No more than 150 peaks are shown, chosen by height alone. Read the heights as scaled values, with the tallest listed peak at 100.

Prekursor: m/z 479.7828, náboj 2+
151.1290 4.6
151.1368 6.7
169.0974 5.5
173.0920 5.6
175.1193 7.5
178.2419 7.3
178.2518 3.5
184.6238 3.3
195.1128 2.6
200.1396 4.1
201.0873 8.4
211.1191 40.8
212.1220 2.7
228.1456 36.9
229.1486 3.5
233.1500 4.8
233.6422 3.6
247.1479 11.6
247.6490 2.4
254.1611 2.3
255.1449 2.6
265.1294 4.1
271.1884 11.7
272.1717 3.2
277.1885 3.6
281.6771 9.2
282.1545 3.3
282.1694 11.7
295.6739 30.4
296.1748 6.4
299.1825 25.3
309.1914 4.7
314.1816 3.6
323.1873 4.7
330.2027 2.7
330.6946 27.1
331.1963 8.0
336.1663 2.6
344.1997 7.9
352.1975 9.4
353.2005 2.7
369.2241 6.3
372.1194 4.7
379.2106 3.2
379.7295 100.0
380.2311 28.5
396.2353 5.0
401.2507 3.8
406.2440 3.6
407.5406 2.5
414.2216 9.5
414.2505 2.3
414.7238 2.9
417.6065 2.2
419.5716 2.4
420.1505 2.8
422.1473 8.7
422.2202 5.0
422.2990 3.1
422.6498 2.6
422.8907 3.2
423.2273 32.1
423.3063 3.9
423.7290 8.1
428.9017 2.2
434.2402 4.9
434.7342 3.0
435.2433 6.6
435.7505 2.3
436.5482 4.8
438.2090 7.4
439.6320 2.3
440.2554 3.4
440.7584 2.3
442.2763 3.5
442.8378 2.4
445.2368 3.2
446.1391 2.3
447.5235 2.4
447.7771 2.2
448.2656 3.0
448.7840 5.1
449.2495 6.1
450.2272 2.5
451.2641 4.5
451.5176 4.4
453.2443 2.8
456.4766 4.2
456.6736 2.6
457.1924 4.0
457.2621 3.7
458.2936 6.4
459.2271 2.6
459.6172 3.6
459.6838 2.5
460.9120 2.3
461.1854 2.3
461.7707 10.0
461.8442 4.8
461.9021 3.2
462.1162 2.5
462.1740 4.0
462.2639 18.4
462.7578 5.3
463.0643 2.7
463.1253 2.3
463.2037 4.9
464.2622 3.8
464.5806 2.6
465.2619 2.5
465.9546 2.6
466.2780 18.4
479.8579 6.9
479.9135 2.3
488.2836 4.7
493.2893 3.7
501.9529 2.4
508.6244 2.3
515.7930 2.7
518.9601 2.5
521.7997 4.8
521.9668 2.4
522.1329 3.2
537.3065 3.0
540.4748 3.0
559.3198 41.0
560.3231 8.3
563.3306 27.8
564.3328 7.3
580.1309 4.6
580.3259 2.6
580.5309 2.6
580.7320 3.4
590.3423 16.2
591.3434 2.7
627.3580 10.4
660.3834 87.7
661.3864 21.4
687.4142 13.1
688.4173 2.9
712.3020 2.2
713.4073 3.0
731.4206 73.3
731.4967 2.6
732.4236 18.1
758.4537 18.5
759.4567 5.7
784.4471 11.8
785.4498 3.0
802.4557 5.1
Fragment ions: 169.0974 -> internal AP | 195.1128 -> internal PP | 211.1191 -> b2-NH3 | 212.1220 -> b2-NH3 isotope | 228.1456 -> b2 | 229.1486 -> b2 isotope | 233.6422 -> y4 2+ | 247.1479 -> b5 2+ | 247.6490 -> b5 2+ isotope | 254.1611 -> y2-H2O | 255.1449 -> y2-NH3 | 271.1884 -> a3 | 272.1717 -> y2 | 282.1545 -> b3-NH3 | 282.1694 -> y5 2+ | 295.6739 -> b6 2+ | 296.1748 -> b6 2+ isotope | 299.1825 -> b3 | 330.6946 -> y6 2+ | 331.1963 -> y6 2+ isotope | 344.1997 -> b7 2+ | 352.1975 -> y3-NH3 | 353.2005 -> y3-NH3 isotope | 369.2241 -> y3 | 379.2106 -> b4-NH3 | 396.2353 -> b4 | 435.7505 -> y8-NH3 2+ | 448.2656 -> y4-H2O | 449.2495 -> y4-NH3 | 466.2780 -> y4 | 493.2893 -> b5 | 563.3306 -> y5 | 564.3328 -> y5 isotope | 590.3423 -> b6 | 591.3434 -> b6 isotope | 660.3834 -> y6 | 661.3864 -> y6 isotope | 731.4206 -> y7 | 732.4236 -> y7 isotope
Putative IDs:
1) ARAPPPPRP, 0.99
Calculated mass: 957.5508 Da; Intensity explained: 45%; Cleavages seen: 6 of 8; Source protein: Proline-rich protein 14 (PRR14, Q9BWN1); Position in protein: 370-378; Observed mass: 957.551 Da; Order not shown by the fragments: A1-R2, R8-P9

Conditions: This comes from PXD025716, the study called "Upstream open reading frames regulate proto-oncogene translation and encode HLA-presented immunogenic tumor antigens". Sample origin: Homo sapiens. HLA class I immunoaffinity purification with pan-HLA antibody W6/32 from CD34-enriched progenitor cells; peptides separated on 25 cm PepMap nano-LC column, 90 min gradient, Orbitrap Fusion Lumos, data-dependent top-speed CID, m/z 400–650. Recorded for this sample: material: CD34-enriched hematopoietic progenitor cells from mobilized blood; clinical group: benign (no hematological malignancy); extract: HLA class I peptides (W6/32 immunoaffinity); method: nano-LC-MS/MS, Orbitrap Fusion Lumos, CID, positive. No protease was used to prepare these peptides. Fragment ions were generated by CID.